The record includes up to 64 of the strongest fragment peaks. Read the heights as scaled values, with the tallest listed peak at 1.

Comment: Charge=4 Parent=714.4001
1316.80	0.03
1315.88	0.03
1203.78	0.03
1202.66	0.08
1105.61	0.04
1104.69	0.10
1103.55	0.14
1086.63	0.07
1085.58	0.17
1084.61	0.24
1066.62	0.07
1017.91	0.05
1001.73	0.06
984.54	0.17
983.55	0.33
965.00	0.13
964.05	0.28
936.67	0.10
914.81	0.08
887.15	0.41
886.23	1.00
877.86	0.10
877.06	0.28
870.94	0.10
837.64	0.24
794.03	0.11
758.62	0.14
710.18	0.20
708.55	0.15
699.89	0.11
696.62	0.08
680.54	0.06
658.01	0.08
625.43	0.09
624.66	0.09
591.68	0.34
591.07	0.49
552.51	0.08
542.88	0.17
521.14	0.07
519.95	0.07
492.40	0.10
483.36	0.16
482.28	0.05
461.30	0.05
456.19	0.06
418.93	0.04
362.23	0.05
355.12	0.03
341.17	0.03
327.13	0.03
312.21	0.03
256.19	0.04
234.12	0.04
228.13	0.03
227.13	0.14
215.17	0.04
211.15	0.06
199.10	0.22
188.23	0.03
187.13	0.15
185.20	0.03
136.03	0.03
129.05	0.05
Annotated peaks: 129.05 (y1-H2O+); 199.10 (a2+); 227.13 (b2+); 234.12 (y2+); 362.23 (y3+); 461.30 (y4+); 482.28 (b4+); 492.40 (b9++); 542.88 (b10++); 552.51 (y10++); 591.07 (y17+++ or b11++); 680.54 (b6+); 710.18 (parent-H2O++++); 758.62 (y14++); 794.03 (y15++); 837.64 (y16++); 886.23 (y17++); 936.67 (y18++); 983.55 (b9+); 984.54 (b9+ isotope); 1066.62 (b10-H2O+); 1084.61 (b10+); 1085.58 (b10+ isotope); 1103.55 (y10+); 1104.69 (y10+ isotope); 1202.66 (y11+); 1203.78 (y11+ isotope); 1315.88 (y12+)
Ranking: {"LLVRPTSSETPSAAELVSAIEELVKSK": "confident"}
PTMs: none; Chemical formula: C125H216N32O43; Theoretical neutral mass: 2853.5699 Da; Mass error: +0.5 ppm; Share of listed intensity explained: 57%; Backbone bonds with an ion: 14 of 26; Protein match: Triple functional domain protein (Trio, Q0KL02); Order not fixed by the main ion series: V3-R4, P5-T6, S7-E9, A14-E15, S18-L23, S26-K27

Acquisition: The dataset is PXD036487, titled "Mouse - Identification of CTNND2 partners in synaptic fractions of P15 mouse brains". The material is from Mus musculus. Conditions of this sample: strain: Swiss; material: brain synaptic membrane fraction; time: postnatal day 15. Cleavage enzyme: trypsin. Mass spectrometer: Orbitrap Fusion. Fragmentation method: HCD. Fragments were measured at unit resolution, so match them within 0.5 m/z.